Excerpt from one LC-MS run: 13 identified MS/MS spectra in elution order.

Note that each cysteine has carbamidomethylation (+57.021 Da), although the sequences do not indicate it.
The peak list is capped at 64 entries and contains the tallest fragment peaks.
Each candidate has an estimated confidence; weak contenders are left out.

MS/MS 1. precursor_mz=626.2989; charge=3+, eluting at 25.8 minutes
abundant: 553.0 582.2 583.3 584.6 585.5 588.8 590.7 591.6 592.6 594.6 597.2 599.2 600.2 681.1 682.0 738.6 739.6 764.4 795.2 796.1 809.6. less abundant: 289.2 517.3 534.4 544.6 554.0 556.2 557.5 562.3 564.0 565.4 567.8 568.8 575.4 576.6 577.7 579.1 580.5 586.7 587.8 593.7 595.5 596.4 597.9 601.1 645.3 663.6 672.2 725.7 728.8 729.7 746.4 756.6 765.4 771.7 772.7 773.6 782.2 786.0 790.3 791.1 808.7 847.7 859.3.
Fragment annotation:
* 795.2 = y13++
* 681.1 = y11++
* 738.6 = y12++
* 553.0 = y9++
* 764.4 = y6
* 809.6 = b13++
* 557.5 = b9++
* 765.4 = y6 13C
* 534.4 = y4
* 289.2 = b2
* 746.4 = y6-H2O
* 645.3 = b5
* 517.3 = b4 or y4-NH3
Suggested sequence: CQLDKQPDKTECNLK (confident)
Chemical formula: C76H129N23O28S2 | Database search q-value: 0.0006 | Neutral mass: 1875.875 Da

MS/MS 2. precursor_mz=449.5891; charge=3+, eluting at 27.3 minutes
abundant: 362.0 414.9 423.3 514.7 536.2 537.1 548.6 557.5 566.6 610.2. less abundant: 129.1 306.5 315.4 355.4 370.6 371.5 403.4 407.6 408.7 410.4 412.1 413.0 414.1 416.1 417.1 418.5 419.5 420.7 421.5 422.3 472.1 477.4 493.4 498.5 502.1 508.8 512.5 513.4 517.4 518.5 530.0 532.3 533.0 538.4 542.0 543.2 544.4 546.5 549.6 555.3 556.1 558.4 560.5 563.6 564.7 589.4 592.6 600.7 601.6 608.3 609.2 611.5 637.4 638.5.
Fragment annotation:
* 610.2 = y10++ or y5
* 362.0 = y3
* 544.4 = y9++
* 493.4 = b8++
Suggested sequence: KMKVSYTFSKK (probable)
Chemical formula: C62H103N15O16S | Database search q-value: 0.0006 | Neutral mass: 1345.745 Da

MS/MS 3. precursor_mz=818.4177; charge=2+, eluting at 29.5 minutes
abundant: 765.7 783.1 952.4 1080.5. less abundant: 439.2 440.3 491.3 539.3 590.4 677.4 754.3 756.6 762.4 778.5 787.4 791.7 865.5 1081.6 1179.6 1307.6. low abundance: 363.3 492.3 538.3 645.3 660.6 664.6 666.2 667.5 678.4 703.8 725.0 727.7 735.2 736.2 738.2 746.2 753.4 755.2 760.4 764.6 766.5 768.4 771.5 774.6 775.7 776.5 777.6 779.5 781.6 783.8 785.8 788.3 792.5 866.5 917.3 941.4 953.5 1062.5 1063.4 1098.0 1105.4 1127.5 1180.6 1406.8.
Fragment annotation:
* 952.4 = y9
* 1080.5 = y10
* 865.5 = y8
* 1179.6 = y11
* 778.5 = y7
* 1081.6 = y10 13C
* 491.3 = y4
* 539.3 = b5-NH3
* 677.4 = y6
* 754.3 = b7-NH3 or y14++
* 440.3 = b4-NH3
* 590.4 = y5
* 439.2 = b4-H2O
* 1307.6 = y12
* 1180.6 = y11 13C
* 753.4 = b7-H2O
* 953.5 = y9 13C
* 1406.8 = y13
* 771.5 = b7
* 1063.4 = y10-NH3
* 538.3 = b5-H2O
* 866.5 = y8 13C
* 363.3 = y3
* 1062.5 = y10-H2O
* 760.4 = y7-H2O
* 678.4 = y6 13C
* 667.5 = b6-NH3
* 779.5 = y7 13C
* 492.3 = y4 13C
Suggested sequence: QTVQVQSSTSVQTSR (confident)
Chemical formula: C65H114N22O27 | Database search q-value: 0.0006 | Neutral mass: 1634.821 Da

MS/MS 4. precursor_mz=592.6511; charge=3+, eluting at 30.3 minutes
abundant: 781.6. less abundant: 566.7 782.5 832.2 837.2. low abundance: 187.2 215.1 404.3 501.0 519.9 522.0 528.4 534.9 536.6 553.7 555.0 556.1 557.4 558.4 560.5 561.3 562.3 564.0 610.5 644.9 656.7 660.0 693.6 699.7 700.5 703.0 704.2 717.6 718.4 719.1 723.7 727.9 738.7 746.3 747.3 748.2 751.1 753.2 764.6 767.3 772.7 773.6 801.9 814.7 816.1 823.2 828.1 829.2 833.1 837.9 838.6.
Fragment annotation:
* 781.6 = y14++
* 832.2 = y15++
* 717.6 = y12++
* 753.2 = y13++
* 215.1 = b2
* 660.0 = y11++
* 557.4 = b6
* 187.2 = a2
Suggested sequence: LTGADVELTKQTDKEK (confident)
Chemical formula: C75H130N20O29 | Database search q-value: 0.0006 | Neutral mass: 1774.931 Da

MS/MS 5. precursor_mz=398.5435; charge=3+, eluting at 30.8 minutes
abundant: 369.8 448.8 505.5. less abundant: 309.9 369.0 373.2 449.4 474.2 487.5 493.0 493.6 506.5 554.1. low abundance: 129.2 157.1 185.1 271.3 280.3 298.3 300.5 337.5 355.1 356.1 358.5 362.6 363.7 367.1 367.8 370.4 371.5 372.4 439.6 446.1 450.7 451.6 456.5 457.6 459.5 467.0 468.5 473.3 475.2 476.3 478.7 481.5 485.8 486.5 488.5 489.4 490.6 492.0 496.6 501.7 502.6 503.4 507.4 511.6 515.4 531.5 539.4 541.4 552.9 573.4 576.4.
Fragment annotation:
* 505.5 = y8++
* 369.8 = y9+++
* 448.8 = y7++
* 554.1 = y9++
* 309.9 = y5++
* 185.1 = b2
* 576.4 = b5
* 298.3 = b3
Suggested sequence: SPLYDTDKVR (probable)
Chemical formula: C52H84N14O18 | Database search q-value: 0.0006 | Neutral mass: 1192.609 Da

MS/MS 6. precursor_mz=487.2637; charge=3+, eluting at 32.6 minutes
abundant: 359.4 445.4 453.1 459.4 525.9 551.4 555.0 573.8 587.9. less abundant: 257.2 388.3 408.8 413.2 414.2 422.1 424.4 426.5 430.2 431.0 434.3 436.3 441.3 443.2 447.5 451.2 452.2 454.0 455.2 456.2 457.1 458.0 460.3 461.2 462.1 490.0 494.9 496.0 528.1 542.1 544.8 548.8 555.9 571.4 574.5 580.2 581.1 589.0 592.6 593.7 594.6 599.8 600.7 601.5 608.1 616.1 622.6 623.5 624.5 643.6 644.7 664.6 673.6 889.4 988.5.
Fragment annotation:
* 359.4 = y3
* 551.4 = b11++
* 445.4 = b9++
* 431.0 = y8++
* 494.9 = b10++
* 608.1 = b12++
* 571.4 = y5
* 988.5 = b10
* 889.4 = b9
* 643.6 = b13++
* 388.3 = b4
Suggested sequence: KATSPDSSDVIIAR (confident)
Chemical formula: C61H106N18O23 | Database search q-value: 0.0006 | Neutral mass: 1458.769 Da

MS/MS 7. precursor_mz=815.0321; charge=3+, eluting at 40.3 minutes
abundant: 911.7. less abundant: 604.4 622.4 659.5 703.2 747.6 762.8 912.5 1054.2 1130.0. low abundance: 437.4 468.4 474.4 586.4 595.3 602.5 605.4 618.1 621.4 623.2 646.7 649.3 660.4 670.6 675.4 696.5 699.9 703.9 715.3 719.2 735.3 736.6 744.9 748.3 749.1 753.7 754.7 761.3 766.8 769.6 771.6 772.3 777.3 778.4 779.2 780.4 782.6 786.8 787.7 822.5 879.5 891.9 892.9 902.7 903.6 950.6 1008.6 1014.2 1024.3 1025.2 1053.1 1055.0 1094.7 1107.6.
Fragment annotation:
* 911.7 = y24++
* 604.4 = b9-H2O
* 622.4 = b9
* 659.5 = y9
* 474.4 = y6
* 879.5 = y11
* 605.4 = b9-H2O 13C
* 623.2 = b9 13C
* 822.5 = y10
* 602.5 = y8
* 675.4 = y18++
* 1107.6 = y15
* 1094.7 = b15
* 660.4 = y9 13C
Suggested sequence: GGAPGGPGAPGGGGFGGQGGGGGYGGAGGGAGR (probable)
Chemical formula: C100H147N37O36 | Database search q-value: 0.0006 | Neutral mass: 2442.074 Da

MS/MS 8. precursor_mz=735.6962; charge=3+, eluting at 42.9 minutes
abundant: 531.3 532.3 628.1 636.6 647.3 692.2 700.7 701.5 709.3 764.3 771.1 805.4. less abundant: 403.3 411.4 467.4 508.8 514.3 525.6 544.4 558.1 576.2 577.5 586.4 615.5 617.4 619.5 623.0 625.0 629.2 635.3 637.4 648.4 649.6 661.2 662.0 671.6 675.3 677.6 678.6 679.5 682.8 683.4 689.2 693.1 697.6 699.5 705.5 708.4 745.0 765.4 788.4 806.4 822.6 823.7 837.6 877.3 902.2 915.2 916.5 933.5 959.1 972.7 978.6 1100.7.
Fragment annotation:
* 805.4 = y7
* 532.3 = y4
* 647.3 = y5
* 628.1 = b12-H2O++
* 771.1 = b15-H2O++
* 648.4 = y5 13C
* 586.4 = b11++
* 806.4 = y7 13C
* 933.5 = y8
* 902.2 = b17++
* 837.6 = b16++
* 617.4 = b6
* 514.3 = y4-H2O
* 1100.7 = b10
* 403.3 = y3
Suggested sequence: STTAQQKLLEATQSADENNR (confident)
Chemical formula: C88H149N29O37 | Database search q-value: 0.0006 | Neutral mass: 2204.067 Da

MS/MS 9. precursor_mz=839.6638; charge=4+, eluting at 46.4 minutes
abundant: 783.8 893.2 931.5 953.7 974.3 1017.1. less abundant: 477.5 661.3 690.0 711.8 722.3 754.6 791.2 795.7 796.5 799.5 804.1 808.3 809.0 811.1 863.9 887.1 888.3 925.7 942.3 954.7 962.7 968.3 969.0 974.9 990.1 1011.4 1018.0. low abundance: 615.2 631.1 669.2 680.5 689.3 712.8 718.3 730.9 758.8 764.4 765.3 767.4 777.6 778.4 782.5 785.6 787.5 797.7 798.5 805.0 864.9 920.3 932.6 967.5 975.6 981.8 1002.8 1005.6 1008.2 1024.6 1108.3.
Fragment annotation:
* 974.3 = y26+++
* 931.5 = y25+++
* 893.2 = y24+++
* 1017.1 = y27+++
* 783.8 = y21+++
* 953.7 = y8
* 754.6 = y20+++
* 954.7 = y8 13C
* 477.5 = y8++
* 990.1 = b17++
* 863.9 = y23+++
* 1024.6 = y9
* 767.4 = b7
* 615.2 = y5
* 1002.8 = y18++
Suggested sequence: SGYEQDSQLSQELDRNQGPAQAPQISQKPR (confident)
Chemical formula: C139H223N45O52 | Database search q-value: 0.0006 | Neutral mass: 3354.626 Da

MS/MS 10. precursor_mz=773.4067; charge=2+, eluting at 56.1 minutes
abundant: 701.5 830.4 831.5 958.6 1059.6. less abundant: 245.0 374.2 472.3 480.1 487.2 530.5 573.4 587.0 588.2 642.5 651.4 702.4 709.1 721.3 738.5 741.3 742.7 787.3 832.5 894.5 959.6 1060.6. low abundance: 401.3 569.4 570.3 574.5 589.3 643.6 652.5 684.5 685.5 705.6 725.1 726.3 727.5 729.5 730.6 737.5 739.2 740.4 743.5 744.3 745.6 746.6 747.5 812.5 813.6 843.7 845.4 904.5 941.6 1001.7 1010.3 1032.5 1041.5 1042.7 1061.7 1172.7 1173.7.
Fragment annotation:
* 830.4 = y7
* 1059.6 = y9
* 958.6 = y8
* 701.5 = y6
* 831.5 = y7 13C
* 651.4 = y11++
* 1060.6 = y9 13C
* 959.6 = y8 13C
* 642.5 = y11-H2O++
* 374.2 = b3
* 573.4 = y5
* 702.4 = y6 13C
* 588.2 = b5
* 530.5 = y9++
* 480.1 = y8++
* 709.1 = y12++
* 245.0 = b2
* 487.2 = b4
* 587.0 = y10++
* 472.3 = y4
* 1042.7 = y9-NH3
* 401.3 = y3
* 812.5 = y7-H2O
* 684.5 = y6-NH3
* 574.5 = y5 13C
* 1172.7 = y10
* 845.4 = b7
* 1041.5 = y9-H2O
* 589.3 = b5 13C
* 941.6 = y8-NH3
* 570.3 = b5-H2O
Suggested sequence: (+42.01)-SDELTKEQTALLR (confident)
Chemical formula: C65H112N18O25 | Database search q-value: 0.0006 | Neutral mass: 1544.799 Da

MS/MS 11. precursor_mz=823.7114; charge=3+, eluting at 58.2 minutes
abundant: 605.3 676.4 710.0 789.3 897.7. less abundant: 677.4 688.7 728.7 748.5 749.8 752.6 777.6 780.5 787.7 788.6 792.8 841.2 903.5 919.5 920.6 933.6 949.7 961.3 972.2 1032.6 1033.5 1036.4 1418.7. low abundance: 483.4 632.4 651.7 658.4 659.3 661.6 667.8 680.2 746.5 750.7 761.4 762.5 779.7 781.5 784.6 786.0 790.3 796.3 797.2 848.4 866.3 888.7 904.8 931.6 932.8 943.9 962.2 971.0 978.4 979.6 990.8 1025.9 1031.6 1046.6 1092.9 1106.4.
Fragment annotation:
* 897.7 = b16++
* 676.4 = y7
* 605.3 = y6
* 789.3 = y8
* 677.4 = y7 13C
* 841.2 = b15++
* 949.7 = y17++
* 903.5 = y9
* 658.4 = y7-H2O
* 746.5 = y14++
* 932.8 = b17++
* 978.4 = b9
* 1046.6 = b20-H2O++
* 888.7 = b16-H2O++
* 1031.6 = y10
* 790.3 = y8 13C
* 1106.4 = b10
Suggested sequence: VTANDAGWYQCTAQNIAGSTANR (probable)
Chemical formula: C102H157N33O37S | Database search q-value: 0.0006 | Neutral mass: 2468.112 Da

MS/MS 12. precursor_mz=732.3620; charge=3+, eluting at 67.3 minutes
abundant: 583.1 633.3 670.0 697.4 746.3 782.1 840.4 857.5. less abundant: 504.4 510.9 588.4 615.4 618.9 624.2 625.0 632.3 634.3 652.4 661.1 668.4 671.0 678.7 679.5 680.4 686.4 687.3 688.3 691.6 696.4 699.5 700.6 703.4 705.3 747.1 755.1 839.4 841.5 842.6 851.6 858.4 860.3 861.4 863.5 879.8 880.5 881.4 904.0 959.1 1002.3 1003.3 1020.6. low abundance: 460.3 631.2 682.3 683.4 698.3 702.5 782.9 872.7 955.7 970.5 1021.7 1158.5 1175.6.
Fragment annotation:
* 670.0 = y11++
* 633.3 = y5
* 857.5 = b8
* 782.1 = b14++
* 746.3 = y6
* 840.4 = b8-NH3
* 860.3 = y7 or y15++
* 839.4 = b8-H2O
* 634.3 = y5 13C
* 504.4 = y4
* 841.5 = b8-NH3 13C
* 687.3 = b6
* 588.4 = y10++
* 858.4 = b8 13C
* 747.1 = y6 13C
* 1020.6 = b9
* 510.9 = b9++
* 755.1 = y13++
* 668.4 = b12++
* 1021.7 = b9 13C
* 1175.6 = y10
Suggested sequence: QFNSPIGLYSNNNIEDTIR (probable)
Chemical formula: C95H147N27O33 | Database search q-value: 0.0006 | Neutral mass: 2194.064 Da

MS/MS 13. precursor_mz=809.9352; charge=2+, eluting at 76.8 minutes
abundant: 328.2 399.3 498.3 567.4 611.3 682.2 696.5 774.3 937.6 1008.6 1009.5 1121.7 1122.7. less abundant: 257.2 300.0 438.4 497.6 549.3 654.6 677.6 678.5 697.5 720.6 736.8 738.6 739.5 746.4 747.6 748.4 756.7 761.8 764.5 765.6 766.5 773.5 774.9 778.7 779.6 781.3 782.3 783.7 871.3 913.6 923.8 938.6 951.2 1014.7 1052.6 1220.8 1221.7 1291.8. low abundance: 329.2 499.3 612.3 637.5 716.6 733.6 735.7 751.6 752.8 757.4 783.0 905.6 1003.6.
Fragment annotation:
* 399.3 = b4
* 1008.6 = y9
* 1121.7 = y10
* 498.3 = b5
* 937.6 = y8
* 328.2 = b3
* 682.2 = y13++
* 611.3 = b6 or y11++
* 1122.7 = y10 13C
* 1009.5 = y9 13C
* 567.4 = y5
* 696.5 = y6
* 938.6 = y8 13C
* 1220.8 = y11
* 739.5 = y14++
* 1291.8 = y12
* 1052.6 = b10
* 438.4 = y4
* 257.2 = b2
* 697.5 = y6 13C
* 549.3 = y5-H2O
* 499.3 = b5 13C
* 905.6 = b9-H2O
Suggested sequence: (+42.01)-VDAAVLAKLEEGYAK (confident)
Chemical formula: C73H119N17O24 | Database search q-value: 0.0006 | Neutral mass: 1617.856 Da

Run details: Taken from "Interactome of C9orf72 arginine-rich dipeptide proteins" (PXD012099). Sample: Drosophila melanogaster. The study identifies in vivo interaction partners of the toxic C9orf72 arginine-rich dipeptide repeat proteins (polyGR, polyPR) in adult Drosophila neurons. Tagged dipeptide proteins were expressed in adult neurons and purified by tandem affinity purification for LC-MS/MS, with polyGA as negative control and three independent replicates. Sample details: material: brain (adult neurons); genotype: elavGS-driven polyPR (90-100 repeats) with GSTAP tag; treatment: bait: polyPR; extract: tandem affinity purification (GSTAP). The digest was prepared with trypsin. Mass spectrometer LTQ Orbitrap Velos, fragmentation CID. Expect fragment mass errors of up to 0.5 m/z.